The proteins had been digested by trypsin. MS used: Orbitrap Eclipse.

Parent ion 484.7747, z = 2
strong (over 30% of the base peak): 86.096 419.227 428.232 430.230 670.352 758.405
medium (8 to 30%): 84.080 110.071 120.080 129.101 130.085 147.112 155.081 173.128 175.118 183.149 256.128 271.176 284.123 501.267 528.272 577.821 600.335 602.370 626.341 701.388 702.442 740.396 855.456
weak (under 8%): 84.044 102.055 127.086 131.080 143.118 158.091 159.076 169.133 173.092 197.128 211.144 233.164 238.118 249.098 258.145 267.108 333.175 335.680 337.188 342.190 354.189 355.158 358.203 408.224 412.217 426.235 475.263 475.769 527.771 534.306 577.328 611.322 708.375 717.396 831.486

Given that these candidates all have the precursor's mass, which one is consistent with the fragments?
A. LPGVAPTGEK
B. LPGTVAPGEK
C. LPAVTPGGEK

Option B. Compare the matched b and y ions: 7 for A, 10 for B and 6 for C.

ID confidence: high
Peak annotations:
y1: 147.11
y3: 333.18
y4: 430.23
y5: 501.27
y6: 600.34
y7: 701.39
y8: 758.41
y9: 855.46
y9(2+): 428.23
b2: 211.14
y1-H2O: 129.10
y1-NH3: 130.09
y2-H2O: 258.15
y4-H2O: 412.22
y7-H2O(2+): 342.19
y8-H2O: 740.40
y9-H2O(2+): 419.23
a2: 183.15
precursor-H2O(2+): 475.77
internal-PG-CO: 127.09
internal-GT-CO: 131.08
internal-PG: 155.08
internal-GT: 159.08
internal-PGT-H2O: 238.12
internal-PGT: 256.13
internal-PGE: 284.12
internal-APGE: 355.16
internal-PGTVA: 426.24
imm(E-H2O): 84.04
imm(K-NH3): 84.08
imm(L/I): 86.10
imm(E): 102.06